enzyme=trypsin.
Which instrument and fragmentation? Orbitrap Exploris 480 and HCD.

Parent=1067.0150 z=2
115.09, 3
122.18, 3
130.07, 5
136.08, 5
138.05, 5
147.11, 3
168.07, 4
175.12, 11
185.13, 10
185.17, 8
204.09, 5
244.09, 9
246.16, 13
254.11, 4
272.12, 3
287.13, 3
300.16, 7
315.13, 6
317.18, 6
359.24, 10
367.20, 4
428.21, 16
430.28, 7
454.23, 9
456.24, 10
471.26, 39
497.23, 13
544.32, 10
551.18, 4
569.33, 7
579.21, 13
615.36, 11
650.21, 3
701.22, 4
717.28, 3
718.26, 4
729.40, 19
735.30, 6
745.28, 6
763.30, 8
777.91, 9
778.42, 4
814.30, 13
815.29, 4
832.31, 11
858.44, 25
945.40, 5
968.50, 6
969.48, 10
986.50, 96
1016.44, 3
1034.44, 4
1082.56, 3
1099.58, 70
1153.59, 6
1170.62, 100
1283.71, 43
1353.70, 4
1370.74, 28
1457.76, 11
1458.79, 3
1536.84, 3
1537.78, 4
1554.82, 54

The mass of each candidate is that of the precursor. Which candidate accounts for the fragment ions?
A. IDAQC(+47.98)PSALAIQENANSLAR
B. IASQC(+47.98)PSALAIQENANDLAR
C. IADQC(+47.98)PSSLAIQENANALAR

Answer: C
Tally of matched b and y ions: 12 for A, 5 for B and 22 for C.

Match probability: 0.90
Marked peaks: y_1 = 175.12 | y_2 = 246.16 | y_3 = 359.24 | y_4 = 430.28 | y_5 = 544.32 | y_6 = 615.36 | y_7 = 729.40 | y_8 = 858.44 | y_9 = 986.50 | y_10 = 1099.58 | y_11 = 1170.62 | y_12 = 1283.71 | y_13 = 1370.74 | y_14 = 1457.76 | y_15 = 1554.82 | y_15 2+ = 777.91 | b_2 = 185.13 | b_3 = 300.16 | b_4 = 428.21 | b_5 = 579.21 | b_7 = 763.30 | b_10 = 1034.44 | y_9-H2O = 968.50 | y_9-NH3 = 969.48 | y_10-NH3 = 1082.56 | y_11-NH3 = 1153.59 | y_13-NH3 = 1353.70 | y_15-NH3 = 1537.78 | b_7-H2O = 745.28 | b_8-H2O = 832.31 | b_9-H2O = 945.40 | b_10-H2O = 1016.44 | a_7 = 735.30 | internal DQ = 244.09 | internal PSS-H2O = 254.11 | internal PSS = 272.12 | internal ADQ = 315.13 | internal PSSLA = 456.24 | internal PSSLAI = 569.33